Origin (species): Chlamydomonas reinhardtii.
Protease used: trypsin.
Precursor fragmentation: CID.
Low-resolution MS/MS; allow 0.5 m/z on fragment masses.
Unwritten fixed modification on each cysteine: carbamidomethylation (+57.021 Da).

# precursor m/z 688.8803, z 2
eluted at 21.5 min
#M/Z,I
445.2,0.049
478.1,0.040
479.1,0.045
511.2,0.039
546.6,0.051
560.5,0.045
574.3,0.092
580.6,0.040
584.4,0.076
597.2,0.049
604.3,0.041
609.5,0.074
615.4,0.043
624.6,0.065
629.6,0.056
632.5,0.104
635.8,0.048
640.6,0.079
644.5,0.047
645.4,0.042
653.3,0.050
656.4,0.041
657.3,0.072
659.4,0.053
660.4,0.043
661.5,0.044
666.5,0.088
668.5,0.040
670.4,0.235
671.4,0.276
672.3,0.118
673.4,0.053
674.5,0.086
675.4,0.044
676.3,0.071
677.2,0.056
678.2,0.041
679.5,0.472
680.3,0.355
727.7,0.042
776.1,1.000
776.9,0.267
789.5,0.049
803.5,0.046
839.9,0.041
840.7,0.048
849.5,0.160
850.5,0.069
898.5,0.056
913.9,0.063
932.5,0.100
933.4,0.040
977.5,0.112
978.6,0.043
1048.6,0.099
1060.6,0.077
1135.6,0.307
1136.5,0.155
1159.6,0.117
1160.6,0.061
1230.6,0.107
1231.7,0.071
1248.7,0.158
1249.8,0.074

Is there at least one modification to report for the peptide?
None.

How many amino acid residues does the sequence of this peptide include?
Residue count: 12.

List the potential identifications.
KLSAQFQEQVAK
Chance of being right: 99%

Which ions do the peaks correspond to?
{"y4": 445.2, "b5-17": 511.2, "y5": 574.3, "b6-18": 657.3, "precursor-18^2+": 679.5, "b7": 803.5, "y7": 849.5, "y7 13C": 850.5, "b8": 932.5, "b8 13C": 933.4, "y8": 977.5, "y8 13C": 978.6, "y9": 1048.6, "b9": 1060.6, "y10": 1135.6, "y10 13C": 1136.5, "b10": 1159.6, "b10 13C": 1160.6, "b11": 1230.6, "y11": 1248.7, "y11 13C": 1249.8}

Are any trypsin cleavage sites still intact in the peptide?
Yes: after K1 (1 in all).